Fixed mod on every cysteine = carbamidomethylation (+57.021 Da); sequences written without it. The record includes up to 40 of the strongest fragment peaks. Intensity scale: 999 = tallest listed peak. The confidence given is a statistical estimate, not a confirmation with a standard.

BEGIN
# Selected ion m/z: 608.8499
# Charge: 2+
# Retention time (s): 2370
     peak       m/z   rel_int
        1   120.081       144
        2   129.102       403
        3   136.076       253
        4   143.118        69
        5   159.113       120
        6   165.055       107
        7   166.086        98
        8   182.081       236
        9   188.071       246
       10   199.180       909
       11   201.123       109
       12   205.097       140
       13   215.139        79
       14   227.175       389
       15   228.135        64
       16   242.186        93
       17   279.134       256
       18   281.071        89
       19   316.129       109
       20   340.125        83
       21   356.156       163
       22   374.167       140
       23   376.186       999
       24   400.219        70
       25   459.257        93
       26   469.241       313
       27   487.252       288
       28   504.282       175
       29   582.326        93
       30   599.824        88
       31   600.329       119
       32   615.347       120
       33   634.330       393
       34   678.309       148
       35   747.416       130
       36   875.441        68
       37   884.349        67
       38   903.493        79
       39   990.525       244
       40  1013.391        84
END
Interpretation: ILSGGTALKPPY
Conf.: 99%
Modified residues: none
Molecular formula: C57H93N13O16
Protein match: Protein PRRC2B (PRRC2B, Q5JSZ5)
Species: Homo sapiens
Cleavage: one end was not made by the enzyme
Assignments:
immonium Y: 136.08
y1: 182.08
a2: 199.18
int. LS: 201.12
b2: 227.18
int. LK: 242.19
y2: 279.13
y3: 376.19
y4-NH3: 487.25
y4: 504.28
b7-H2O: 582.33
b7: 600.33
y9: 903.49
y10: 990.53

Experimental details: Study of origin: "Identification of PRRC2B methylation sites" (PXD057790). Sample source (organism): Homo sapiens. The sample: strain: HEK 293T; extract: chymotrypsin digest. The proteins were cleaved with chymotrypsin. For these measurements the instrument was Q Exactive and fragmentation was done by HCD.